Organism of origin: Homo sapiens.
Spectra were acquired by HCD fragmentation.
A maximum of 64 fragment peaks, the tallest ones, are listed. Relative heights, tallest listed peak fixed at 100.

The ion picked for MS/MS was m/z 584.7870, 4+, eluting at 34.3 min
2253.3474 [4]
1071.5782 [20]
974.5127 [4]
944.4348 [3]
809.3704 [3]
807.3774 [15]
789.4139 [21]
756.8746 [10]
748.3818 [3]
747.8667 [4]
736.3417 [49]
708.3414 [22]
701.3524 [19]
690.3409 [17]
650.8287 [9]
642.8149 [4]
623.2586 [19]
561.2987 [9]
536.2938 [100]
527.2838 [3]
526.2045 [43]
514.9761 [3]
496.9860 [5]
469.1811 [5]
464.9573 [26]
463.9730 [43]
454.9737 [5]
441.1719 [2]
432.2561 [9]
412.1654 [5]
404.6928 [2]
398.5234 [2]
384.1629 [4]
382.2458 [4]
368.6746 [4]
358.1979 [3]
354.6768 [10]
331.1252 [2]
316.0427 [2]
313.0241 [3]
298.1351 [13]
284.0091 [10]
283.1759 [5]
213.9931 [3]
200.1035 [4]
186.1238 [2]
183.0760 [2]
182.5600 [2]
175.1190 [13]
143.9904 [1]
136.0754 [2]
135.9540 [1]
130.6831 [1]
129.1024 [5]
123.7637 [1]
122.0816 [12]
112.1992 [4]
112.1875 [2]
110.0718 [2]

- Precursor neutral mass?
  2335.119 Da, the result of (m/z minus 1.00728) times 4.

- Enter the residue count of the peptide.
  The peptide has 21 residues.

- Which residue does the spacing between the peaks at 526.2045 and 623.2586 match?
  The match is proline (P): gap 97.0541, residue mass 97.0528.

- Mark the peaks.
  175.1190	y1
432.2561	y3
561.2987	y4
690.3409	y5
789.4139	y6
1071.5782	y9
536.2938	y9(2+)
650.8287	y11(2+)
701.3524	y12(2+)
412.1654	b3
469.1811	b4
526.2045	b5
623.2586	b6
736.3417	b7
368.6746	b7(2+)
807.3774	b8
527.2838	y9-H2O(2+)
756.8746	y13-NH3(2+)
944.4348	b18-NH3(2+)
384.1629	a3
708.3414	a7
186.1238	internal GK
200.1035	internal AQ
283.1759	internal PGK
331.1252	internal TND
382.2458	internal PGKV
110.0718	Imm-H
136.0754	Imm-Y

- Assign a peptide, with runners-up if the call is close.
  [Gln->pyro-Glu]-QYHGGPLAQTNDPGKVEEKER
Confidence: almost certain
Alternatives: -

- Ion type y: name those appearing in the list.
  y1, y3, y4, y5, y6, y9, y11 and y12.